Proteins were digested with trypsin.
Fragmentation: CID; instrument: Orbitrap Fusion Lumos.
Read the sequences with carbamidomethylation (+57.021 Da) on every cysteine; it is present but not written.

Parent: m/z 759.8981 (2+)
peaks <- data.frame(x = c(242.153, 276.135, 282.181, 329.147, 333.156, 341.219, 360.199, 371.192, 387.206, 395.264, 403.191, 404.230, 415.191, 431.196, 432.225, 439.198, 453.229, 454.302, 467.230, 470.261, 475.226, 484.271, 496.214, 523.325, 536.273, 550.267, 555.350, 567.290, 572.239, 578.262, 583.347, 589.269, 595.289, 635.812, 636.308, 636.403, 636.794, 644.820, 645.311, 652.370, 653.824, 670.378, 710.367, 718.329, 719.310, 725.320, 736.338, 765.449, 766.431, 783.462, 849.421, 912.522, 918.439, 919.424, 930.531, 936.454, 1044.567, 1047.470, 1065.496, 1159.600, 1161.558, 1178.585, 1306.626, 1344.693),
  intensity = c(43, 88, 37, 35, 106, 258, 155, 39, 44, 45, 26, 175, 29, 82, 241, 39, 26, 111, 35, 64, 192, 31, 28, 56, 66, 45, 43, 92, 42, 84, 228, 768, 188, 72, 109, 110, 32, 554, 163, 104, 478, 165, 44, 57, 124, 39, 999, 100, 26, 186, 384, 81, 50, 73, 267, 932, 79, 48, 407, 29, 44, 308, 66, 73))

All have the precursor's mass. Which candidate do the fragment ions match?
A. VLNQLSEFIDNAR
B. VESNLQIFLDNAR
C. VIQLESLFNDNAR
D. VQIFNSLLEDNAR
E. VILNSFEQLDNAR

C, VIQLESLFNDNAR. b and y ion matches: 8 for A, 6 for B, 19 for C, 8 for D and 8 for E.

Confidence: very strong
Fragment assignments:
| m/z | ion |
|---|---|
| 360.199 | y(3)+ |
| 475.226 | y(4)+ |
| 589.269 | y(5)+ |
| 736.338 | y(6)+ |
| 849.421 | y(7)+ |
| 936.454 | y(8)+ |
| 1065.496 | y(9)+ |
| 1178.585 | y(10)+ |
| 653.824 | y(11)++ |
| 710.367 | y(12)++ |
| 341.219 | b(3)+ |
| 454.302 | b(4)+ |
| 583.347 | b(5)+ |
| 670.378 | b(6)+ |
| 783.462 | b(7)+ |
| 930.531 | b(8)+ |
| 1044.567 | b(9)+ |
| 1159.600 | b(10)+ |
| 1344.693 | b(12)+ |
| 572.239 | y(5)-NH3+ |
| 718.329 | y(6)-H2O+ |
| 719.310 | y(6)-NH3+ |
| 918.439 | y(8)-H2O+ |
| 919.424 | y(8)-NH3+ |
| 1161.558 | y(10)-NH3+ |
| 644.820 | y(11)-H2O++ |
| 645.311 | y(11)-NH3++ |
| 652.370 | b(6)-H2O+ |
| 765.449 | b(7)-H2O+ |
| 766.431 | b(7)-NH3+ |
| 912.522 | b(8)-H2O+ |
| 555.350 | a(5)+ |
| 371.192 | internal QLE |